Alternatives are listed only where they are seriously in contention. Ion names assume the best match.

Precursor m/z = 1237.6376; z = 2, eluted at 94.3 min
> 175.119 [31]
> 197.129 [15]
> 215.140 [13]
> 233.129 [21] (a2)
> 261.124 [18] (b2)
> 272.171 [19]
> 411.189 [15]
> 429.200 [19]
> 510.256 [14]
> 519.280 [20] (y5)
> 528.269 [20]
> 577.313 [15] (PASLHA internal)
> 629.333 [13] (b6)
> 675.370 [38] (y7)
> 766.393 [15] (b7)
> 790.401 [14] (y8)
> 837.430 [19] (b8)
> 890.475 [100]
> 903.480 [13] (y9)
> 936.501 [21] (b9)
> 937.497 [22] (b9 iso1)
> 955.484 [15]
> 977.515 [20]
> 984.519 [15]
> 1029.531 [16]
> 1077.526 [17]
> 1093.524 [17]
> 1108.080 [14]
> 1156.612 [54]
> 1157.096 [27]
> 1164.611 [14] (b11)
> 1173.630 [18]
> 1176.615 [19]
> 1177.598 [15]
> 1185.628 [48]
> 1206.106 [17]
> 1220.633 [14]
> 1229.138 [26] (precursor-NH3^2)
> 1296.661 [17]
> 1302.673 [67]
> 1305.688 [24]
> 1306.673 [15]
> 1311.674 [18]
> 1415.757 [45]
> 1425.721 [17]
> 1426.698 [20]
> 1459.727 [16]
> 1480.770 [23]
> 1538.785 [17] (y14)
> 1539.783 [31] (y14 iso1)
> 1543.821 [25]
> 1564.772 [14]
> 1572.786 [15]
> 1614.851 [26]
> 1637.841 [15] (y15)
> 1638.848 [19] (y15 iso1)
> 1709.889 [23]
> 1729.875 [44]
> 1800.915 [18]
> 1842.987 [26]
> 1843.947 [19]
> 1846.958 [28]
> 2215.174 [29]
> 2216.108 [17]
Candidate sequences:
* YPPASLHAVLDMYLLDGVTEAAK (99%)
Formula: C113H176N26O34S; Monoisotopic mass: 2473.2563 Da; Error: +1.8 ppm; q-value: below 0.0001; From protein: Protein ELYS (AHCTF1, Q8WYP5); Residues: 750-772; Neutral mass: 2473.261 Da

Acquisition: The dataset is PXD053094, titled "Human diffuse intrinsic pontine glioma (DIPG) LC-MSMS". In terms of species, the sample is from Homo sapiens. Sample conditions: material: anti-Flag immunoprecipitate from whole-cell lysate; extract: Flag affinity pull-down, SDS-PAGE gel bands. The protease here was trypsin. Acquisition: HCD on Q Exactive HF.